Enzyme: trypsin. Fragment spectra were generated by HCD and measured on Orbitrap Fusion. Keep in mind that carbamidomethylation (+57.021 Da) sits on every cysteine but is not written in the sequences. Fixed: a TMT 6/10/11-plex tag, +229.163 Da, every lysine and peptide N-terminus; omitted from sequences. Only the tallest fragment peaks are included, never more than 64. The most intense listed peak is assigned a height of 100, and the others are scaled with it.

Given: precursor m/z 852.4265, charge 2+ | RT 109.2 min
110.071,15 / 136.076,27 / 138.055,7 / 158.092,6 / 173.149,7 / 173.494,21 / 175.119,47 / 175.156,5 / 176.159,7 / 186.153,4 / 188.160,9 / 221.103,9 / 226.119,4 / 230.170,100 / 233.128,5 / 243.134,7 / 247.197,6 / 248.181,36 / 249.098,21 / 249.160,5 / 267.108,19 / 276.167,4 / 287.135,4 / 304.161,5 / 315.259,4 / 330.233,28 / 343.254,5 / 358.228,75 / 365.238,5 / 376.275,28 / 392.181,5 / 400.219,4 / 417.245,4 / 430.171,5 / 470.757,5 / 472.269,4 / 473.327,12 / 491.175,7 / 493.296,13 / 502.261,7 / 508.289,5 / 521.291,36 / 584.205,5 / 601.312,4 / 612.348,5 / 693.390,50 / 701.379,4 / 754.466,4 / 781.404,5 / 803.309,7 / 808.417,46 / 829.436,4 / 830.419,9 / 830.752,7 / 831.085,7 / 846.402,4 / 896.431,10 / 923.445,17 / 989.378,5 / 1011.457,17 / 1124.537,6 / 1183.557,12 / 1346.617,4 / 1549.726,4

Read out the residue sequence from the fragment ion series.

Precursor: m/z 852.4265; charge: 2+; neutral mass: 1702.838 Da.

From the C-terminus, the y series, with water plus one proton (19.018) as its origin:
y1 175.119: +156.101 = R
y2 304.161: +129.042 = E
y3 417.245: +113.084 = L/I
y5 693.390: +276.145 = a gap that fits L/I + Y (order open)
y6 808.417: +115.027 = D
y7 923.445: +115.028 = perhaps D
y9 1183.557: +260.112 = a gap that fits L/I + M(+15.99), or P + Y (order open)
y10 1346.617: +163.060 = Y
Subtract the last y ion from the whole peptide (MH+): 357.23 = Q with the terminal +229.16

Starting from a proton (1.007), the b series reads from the N-terminus:
b1 358.228: +357.221 = Q with the terminal +229.16
b2 521.291: +163.063 = Y
b4 781.404: +260.113 = a gap that fits L/I + M(+15.99), or P + Y (order open)
b5 896.431: +115.027 = perhaps D
b6 1011.457: +115.026 = D
b7 1124.537: +113.080 = L/I

Joining the ladders at b 1124.537 and y 417.245: 163.07 = Y

These steps get as far as QY[260.113][115.027]DLYLER, leaving the gaps open. L is written for L/I.

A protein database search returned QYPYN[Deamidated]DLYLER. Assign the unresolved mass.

PY weighs 260.116, for the gap of 260.113.
N[Deamidated] weighs 115.027, for the gap of 115.027.
Calculated mass 1702.841 Da; observed 1702.838 Da.

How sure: firm
Ions assigned:
175.119,y1
304.161,y2
417.245,y3
693.390,y5
808.417,y6
923.445,y7
1183.557,y9
1346.617,y10
358.228,b1
521.291,b2
781.404,b4
896.431,b5
1011.457,b6
1124.537,b7
158.092,y1-NH3
287.135,y2-NH3
400.219,y3-NH3
601.312,b3-NH3
330.233,a1
493.296,a2
243.134,internal-LE
392.181,internal-DLY
491.175,internal-PYN[Deamidated]D
136.076,imm. Y
230.170,intact tag